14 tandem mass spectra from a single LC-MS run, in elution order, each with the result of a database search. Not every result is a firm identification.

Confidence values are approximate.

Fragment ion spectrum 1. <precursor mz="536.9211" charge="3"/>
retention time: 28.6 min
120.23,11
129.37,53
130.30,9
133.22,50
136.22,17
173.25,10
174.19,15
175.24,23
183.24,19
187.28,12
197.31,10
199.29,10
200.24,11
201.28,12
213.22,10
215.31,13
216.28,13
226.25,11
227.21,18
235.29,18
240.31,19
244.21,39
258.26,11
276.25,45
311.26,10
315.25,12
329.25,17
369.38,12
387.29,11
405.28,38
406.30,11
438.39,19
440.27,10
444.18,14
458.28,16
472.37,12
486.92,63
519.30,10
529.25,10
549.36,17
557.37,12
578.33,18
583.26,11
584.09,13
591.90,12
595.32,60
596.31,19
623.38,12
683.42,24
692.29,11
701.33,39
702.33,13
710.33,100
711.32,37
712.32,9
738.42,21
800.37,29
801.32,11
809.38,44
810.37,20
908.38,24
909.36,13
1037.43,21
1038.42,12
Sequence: DQAEKEVVDW(kyn)ETR (high)
Peak labels: y1 175.24, b2 244.21, y2-18 258.26, y2 276.25, b3 315.25, y3-18 387.29, y3 or y6^2 405.28, b4 444.18, y8^2 519.30, y9^2 583.26, y4 595.32, y4 iso1 596.31, y11^2 683.42, y5-18 692.29, b6 701.33, b6 iso1 702.33, y5 710.33, y5 iso1 711.32, b7 800.37, b7 iso1 801.32, y6 809.38, y6 iso1 810.37, y7 908.38, y7 iso1 909.36, y8 1037.43, y8 iso1 1038.42

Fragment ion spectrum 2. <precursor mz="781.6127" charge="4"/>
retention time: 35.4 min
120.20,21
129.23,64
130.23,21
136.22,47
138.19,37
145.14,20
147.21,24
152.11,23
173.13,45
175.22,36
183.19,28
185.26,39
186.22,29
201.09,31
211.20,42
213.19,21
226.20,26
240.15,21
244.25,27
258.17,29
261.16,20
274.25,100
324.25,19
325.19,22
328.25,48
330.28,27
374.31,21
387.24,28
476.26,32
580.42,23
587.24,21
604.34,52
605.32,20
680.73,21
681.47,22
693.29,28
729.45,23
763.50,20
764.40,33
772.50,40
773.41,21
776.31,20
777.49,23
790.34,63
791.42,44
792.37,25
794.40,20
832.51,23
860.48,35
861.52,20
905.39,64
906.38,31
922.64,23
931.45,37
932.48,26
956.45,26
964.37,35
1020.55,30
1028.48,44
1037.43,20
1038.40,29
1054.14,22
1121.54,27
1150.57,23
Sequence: ATVDKPC(cam)PVNM(ox)TNHVYFNLDGEQSDVR with an M+1 precursor (moderate)
Peak labels: immonium F 120.20, immonium Y 136.22, a2 145.14, b2 173.13, y1 175.22, a3 244.25, b5^2 258.17, y2 274.25, b4 387.24, y4 476.26, y5 604.34, y5 iso1 605.32, b7 772.50, y7 790.34, y8 905.39, y8 iso1 906.38, b16^2 922.64

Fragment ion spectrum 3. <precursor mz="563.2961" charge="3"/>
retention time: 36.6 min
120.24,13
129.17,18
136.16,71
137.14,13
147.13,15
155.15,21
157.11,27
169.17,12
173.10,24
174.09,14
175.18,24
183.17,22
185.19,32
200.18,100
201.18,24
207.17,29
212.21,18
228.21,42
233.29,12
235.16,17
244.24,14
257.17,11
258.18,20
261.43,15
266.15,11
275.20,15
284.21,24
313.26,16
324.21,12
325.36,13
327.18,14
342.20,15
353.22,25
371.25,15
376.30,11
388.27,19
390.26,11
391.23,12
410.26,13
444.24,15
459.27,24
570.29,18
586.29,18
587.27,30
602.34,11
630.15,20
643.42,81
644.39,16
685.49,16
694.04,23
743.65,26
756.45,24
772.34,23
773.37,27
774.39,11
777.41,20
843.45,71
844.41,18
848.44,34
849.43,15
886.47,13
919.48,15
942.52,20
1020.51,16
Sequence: NINPTQTAAW(kyn)QALQK (moderate)
Peak labels: y1 147.13, a2 200.18, b2 228.21, y2-18 257.17, y2 275.20, b3-18 324.21, b3 342.20, y3-17 371.25, y3 388.27, y4 459.27, y5-17 570.29, y5 587.27, y6 777.41, y7 848.44, y7 iso1 849.43, y8 919.48, y9 1020.51

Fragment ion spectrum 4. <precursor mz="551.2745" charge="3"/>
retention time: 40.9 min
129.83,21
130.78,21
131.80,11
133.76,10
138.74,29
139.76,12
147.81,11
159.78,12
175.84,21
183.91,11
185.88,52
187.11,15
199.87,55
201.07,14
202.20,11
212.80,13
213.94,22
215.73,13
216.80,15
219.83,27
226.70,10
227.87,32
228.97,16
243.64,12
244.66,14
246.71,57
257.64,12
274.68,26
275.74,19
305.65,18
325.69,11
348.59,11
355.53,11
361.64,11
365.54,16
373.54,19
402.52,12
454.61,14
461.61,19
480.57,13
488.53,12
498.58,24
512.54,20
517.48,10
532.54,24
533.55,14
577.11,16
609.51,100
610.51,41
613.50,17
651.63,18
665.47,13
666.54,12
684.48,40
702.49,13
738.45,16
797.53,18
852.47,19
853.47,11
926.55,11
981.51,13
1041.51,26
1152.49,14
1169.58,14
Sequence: LLASASQENEPFW(kyn)R (low)
Peak labels: y3 512.54, y4 609.51, y4 iso1 610.51, y5 738.45, y6 852.47, y6 iso1 853.47, y7 981.51

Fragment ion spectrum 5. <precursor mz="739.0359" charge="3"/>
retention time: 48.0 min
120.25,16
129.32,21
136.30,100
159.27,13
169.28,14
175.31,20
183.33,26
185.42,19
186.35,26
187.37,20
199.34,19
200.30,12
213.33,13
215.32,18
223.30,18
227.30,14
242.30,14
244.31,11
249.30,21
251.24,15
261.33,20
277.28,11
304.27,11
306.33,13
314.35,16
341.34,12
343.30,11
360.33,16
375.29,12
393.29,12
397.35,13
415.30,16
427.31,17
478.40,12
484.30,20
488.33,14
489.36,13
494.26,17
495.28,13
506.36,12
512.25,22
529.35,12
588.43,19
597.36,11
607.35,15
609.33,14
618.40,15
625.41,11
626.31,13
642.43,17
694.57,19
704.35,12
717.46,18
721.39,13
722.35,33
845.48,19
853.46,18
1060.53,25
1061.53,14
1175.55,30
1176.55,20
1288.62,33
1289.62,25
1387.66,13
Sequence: ASYSGFTLVLDSQQVEEGKR with an M+1 precursor (moderate) or ASYSGFTLVLDSQ(deam)QVEEGKR (very low)
Peak labels (top candidate): immonium Y 136.30, y3 360.33, y10^2 588.43, y5 618.40, y12^2 694.57, y6 717.46, y7 845.48, y9 1060.53, y9 iso1 1061.53, y10 1175.55, y10 iso1 1176.55, y11 1288.62, y11 iso1 1289.62, y12 1387.66

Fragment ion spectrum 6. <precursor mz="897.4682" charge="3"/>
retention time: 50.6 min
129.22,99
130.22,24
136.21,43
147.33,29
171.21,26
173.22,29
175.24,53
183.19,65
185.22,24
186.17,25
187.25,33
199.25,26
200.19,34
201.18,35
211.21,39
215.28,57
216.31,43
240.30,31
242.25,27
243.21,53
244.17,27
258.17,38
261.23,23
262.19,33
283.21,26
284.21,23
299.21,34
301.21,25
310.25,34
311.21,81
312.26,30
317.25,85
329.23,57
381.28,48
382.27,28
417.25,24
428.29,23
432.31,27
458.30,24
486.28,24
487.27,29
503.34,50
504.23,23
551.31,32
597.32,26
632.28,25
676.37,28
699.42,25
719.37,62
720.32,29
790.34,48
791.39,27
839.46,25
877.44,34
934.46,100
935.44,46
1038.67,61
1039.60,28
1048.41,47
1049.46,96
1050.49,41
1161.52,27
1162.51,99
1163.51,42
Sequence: EAQAPIVAITGSN(deam)GKSTVTTLVGEM(ox)AK (very low)
Peak labels: y1 147.33, a2 173.22, y2-18 200.19, b2 201.18, a3 301.21, b3 329.23, y5 551.31, y14^2 719.37

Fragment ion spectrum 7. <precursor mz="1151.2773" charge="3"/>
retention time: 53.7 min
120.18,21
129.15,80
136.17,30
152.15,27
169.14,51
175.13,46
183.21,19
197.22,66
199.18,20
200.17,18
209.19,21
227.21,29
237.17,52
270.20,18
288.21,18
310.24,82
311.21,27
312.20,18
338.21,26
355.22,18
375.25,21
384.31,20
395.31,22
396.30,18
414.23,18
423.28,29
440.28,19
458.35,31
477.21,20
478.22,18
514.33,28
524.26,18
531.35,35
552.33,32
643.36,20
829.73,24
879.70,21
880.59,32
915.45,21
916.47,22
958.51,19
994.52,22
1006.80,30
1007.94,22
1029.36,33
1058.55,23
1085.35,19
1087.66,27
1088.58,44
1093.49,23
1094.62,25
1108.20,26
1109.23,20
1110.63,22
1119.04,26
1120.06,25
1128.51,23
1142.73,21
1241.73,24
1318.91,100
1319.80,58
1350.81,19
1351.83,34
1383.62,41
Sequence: AKPVLLEPIM(ox)KVEVETPEENTGDVIGDLSRR with an M+1 precursor (moderate) or AKPVLLEPIM(ox)KVEVETPEEN(deam)TGDVIGDLSRR (very low)
Peak labels (top candidate): y1 175.13, b2-17 183.21, y8^2 458.35, y4-17 514.33, y4 531.35, y15^2 829.73, y8 915.45, y19^2 1058.55, y10 1087.66, y20^2 1108.20, y24^2 1350.81

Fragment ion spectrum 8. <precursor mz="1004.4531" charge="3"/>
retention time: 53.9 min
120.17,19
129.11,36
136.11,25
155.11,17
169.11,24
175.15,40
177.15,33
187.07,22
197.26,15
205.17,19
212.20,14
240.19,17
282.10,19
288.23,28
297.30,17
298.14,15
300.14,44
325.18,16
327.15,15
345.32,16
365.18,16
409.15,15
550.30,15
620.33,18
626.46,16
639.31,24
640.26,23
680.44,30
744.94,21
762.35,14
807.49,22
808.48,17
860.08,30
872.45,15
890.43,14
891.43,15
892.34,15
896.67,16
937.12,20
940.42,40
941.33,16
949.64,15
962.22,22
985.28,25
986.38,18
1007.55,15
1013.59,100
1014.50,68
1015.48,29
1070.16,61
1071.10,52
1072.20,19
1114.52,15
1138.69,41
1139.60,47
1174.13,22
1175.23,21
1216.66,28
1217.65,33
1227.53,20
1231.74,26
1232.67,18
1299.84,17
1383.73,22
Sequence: GFTQDDAHIFC(cam)TEEQIRDEVNGC(cam)IR with an M+1 precursor (high)
Peak labels: immonium F 120.17, y1 175.15, a2 177.15, b2-18 187.07, b2 205.17, y2 288.23, y11^2 680.44, y12^2 744.94, y14^2 or y21^3 860.08, b8 872.45, b15^2 890.43, y15^2 940.42, y8 962.22, b9 or y24^3 985.28, y16^2 1013.59, y17^2 1070.16, b10-18 1114.52, y18^2 1138.69, y19^2 1174.13, y10 or y20^2 1231.74

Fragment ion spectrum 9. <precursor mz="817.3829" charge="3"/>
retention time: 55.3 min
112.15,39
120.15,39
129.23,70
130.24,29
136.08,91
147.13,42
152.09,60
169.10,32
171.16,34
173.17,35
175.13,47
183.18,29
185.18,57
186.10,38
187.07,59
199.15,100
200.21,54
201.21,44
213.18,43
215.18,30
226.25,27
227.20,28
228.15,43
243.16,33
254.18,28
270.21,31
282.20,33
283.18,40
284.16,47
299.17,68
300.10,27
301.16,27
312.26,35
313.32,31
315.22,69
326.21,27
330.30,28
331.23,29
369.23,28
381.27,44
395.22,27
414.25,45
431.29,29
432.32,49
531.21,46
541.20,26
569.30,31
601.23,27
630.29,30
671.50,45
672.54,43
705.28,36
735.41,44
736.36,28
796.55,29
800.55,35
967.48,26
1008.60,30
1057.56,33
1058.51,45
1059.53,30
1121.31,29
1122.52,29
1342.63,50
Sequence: none found

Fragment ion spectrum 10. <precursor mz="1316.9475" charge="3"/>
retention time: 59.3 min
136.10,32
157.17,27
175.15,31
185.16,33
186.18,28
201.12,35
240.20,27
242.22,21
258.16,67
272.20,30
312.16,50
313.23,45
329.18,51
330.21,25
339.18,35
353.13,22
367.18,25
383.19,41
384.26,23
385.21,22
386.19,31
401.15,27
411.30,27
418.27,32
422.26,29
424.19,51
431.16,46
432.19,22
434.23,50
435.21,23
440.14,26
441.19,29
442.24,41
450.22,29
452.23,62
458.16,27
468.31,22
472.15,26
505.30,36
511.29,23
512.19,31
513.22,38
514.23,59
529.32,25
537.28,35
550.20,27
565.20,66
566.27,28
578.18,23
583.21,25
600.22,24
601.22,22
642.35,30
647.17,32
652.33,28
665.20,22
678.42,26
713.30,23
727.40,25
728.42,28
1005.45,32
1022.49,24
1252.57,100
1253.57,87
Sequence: AIQEAEAYPGPSLIIAYSPC(cam)EEHGYDLALSHDQM(ox)R with an M+1 precursor (moderate)
Peak labels: immonium Y 136.10, y1 175.15, b2 185.16, b4-18 424.19, b4 442.24, y3 450.22, b5 513.22, y4 565.20, y4 iso1 566.27, b6 642.35, b7 713.30

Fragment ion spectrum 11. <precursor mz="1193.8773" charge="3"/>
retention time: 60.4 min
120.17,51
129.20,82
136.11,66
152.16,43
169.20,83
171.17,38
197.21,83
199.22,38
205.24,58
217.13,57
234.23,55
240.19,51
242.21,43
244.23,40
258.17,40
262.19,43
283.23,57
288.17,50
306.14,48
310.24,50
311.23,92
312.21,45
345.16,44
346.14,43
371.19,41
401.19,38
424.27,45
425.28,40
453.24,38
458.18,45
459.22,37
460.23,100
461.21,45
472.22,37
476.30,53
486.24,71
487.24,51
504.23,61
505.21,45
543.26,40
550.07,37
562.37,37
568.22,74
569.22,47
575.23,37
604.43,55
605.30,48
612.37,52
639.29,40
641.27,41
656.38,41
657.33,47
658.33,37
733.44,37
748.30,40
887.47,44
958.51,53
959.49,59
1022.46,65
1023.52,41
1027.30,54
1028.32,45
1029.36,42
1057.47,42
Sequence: M(diox)GTMDPTFNPVITDDSAAFSEQAVAAM(ox)EKELSK (very low) or MGTM(diox)DPTFNPVITDDSAAFSEQAVAAM(ox)EKELSK (very low)
Peak labels (top candidate): immonium F 120.17, a1 136.11, y2 234.23, b4 453.24, y4 476.30, b5 568.22, y5 604.43, y6 733.44, y9 or b19^2 1022.46

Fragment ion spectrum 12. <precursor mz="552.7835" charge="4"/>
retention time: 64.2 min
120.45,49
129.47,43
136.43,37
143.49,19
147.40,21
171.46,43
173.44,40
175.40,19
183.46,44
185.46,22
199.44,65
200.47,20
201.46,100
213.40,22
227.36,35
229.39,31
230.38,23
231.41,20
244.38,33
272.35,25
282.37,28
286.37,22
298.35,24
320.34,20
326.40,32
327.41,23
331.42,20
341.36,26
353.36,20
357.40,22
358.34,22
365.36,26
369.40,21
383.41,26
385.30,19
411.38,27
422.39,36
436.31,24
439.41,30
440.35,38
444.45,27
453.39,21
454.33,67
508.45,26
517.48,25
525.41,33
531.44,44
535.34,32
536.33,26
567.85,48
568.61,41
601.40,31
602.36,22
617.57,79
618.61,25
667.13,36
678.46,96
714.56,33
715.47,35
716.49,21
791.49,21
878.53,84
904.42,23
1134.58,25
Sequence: IDGVFGDTAVVTEW(kyn)LKDNPK (high)
Peak labels: y2 244.38, y3 358.34, b4 385.30, y8^2 517.48, y9^2 567.85, y5 601.40, y10^2 617.57, y11^2 667.13, y6 714.56, y7 904.42, y9 1134.58

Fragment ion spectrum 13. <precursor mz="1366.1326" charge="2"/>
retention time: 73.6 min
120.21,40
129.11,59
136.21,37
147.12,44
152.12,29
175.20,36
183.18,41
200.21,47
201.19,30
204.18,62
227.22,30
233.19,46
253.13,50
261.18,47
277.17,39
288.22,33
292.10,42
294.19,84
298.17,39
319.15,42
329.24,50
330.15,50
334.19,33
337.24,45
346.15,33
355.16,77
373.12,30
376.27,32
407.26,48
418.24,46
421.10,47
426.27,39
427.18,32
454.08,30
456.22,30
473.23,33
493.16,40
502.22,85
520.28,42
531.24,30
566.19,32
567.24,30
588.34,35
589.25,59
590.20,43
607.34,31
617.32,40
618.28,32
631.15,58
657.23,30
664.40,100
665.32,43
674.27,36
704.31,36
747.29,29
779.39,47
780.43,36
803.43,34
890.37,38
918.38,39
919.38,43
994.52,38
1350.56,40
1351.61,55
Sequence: QVSGM(ox)EYTLC(cam)NSFGFGGTN(deam)GSLIFK (high)
Peak labels: immonium F 120.21, y1-18 129.11, immonium Y 136.21, y1 147.12, a2 200.21, y2 294.19, b3-17 298.17, b4-17 355.16, y3 407.26, b5-17 502.22, y4 520.28, y5 607.34, y6 664.40, y6 iso1 665.32, y7 779.39, y10 994.52

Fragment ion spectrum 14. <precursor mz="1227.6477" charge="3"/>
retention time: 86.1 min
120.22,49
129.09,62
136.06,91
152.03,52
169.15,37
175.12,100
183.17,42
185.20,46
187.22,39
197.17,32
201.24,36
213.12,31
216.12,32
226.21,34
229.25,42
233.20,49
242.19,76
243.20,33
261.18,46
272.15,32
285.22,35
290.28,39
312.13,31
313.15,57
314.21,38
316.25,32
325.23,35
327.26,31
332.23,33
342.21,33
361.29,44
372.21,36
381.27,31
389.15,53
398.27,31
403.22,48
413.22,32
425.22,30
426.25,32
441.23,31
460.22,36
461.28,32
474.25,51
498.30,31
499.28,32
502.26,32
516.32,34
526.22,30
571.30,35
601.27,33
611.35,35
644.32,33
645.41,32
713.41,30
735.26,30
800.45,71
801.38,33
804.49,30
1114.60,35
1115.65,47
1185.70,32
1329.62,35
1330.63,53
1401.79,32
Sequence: AAVAFLGTAIDAGHTNVLALQSSAAGSATN(deam)VGVQILDR (very low) or AAVAFLGTAIDAGHTN(deam)VLALQSSAAGSATNVGVQILDR (very low) or AAVAFLGTAIDAGHTNVLALQSSAAGSATNVGVQILDR with an M+1 precursor (very low) or AAVAFLGTAIDAGHTNVLALQ(deam)SSAAGSATNVGVQILDR (very low)
Peak labels (top candidate): immonium F 120.22, y1 175.12, b3 242.19, y2 290.28, b4 313.15, y3 403.22, b5 460.22, y4 516.32, y5 644.32, b8-18 713.41, y7 800.45, y7 iso1 801.38, y10 1115.65, y13 1330.63, y14 1401.79

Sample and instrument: Sample organism: Escherichia coli. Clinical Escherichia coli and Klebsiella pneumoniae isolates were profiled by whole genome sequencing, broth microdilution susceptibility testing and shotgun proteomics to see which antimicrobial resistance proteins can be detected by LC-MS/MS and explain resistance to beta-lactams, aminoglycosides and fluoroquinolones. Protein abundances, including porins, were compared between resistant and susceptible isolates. Overnight Mueller-Hinton II broth cultures pelleted; lysis in deoxycholate buffer with heat and sonication, reduction, alkylation, acetone precipitation, trypsin digestion; nano-LC C18 90-min gradient, Orbitrap Fusion Lumos DDA, HCD with ion trap MS/MS. Sample conditions: material: cell pellet; medium: Mueller-Hinton II broth; time: overnight culture. Enzyme: trypsin. Measured on Orbitrap Fusion Lumos (HCD). Expect fragment mass errors of up to 0.5 m/z.